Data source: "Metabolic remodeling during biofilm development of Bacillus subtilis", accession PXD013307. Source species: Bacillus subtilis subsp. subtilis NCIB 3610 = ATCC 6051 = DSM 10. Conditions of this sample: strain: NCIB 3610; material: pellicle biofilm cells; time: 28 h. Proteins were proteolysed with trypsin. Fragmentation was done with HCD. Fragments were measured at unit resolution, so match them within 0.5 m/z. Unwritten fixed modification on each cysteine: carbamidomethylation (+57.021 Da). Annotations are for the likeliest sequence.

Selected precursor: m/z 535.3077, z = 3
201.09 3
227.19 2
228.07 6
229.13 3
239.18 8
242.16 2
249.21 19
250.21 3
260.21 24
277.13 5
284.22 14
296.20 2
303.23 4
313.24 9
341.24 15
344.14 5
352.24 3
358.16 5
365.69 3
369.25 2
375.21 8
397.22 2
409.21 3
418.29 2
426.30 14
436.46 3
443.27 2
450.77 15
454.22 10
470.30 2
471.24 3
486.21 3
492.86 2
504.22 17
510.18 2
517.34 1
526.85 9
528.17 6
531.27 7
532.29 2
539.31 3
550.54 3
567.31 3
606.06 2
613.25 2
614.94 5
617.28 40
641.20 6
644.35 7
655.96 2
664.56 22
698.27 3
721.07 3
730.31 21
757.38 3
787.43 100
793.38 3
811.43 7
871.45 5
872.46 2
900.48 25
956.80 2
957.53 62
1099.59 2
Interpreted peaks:
* 249.21 = a_2
* 277.13 = b_2
* 303.23 = y_2
* 418.29 = y_3
* 436.46 = y_7²⁺
* 492.86 = y_8²⁺
* 531.27 = y_4
* 532.29 = y_4 isotope
* 550.54 = y_9²⁺
* 614.94 = y_10²⁺
* 644.35 = y_5
* 664.56 = y_11²⁺
* 757.38 = y_6
* 871.45 = y_7
* 872.46 = y_7 isotope
* 1099.59 = y_9
Suggested sequence: YIVEDINLILDRK (probable)
Mods: none
Molecular formula: C73H122N18O22
Calculated mass: 1602.8981 Da
Precursor error: +2.0 ppm
Intensity explained: 16%
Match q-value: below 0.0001
Protein: SPbeta prophage-derived sublancin-168-processing and transport ATP-binding protein SunT (sunT, P68579)
Protein's organism: Bacillus subtilis
Measured neutral mass: 1602.901 Da
Order not fixed by the main ion series: Y1-I2, R12-K13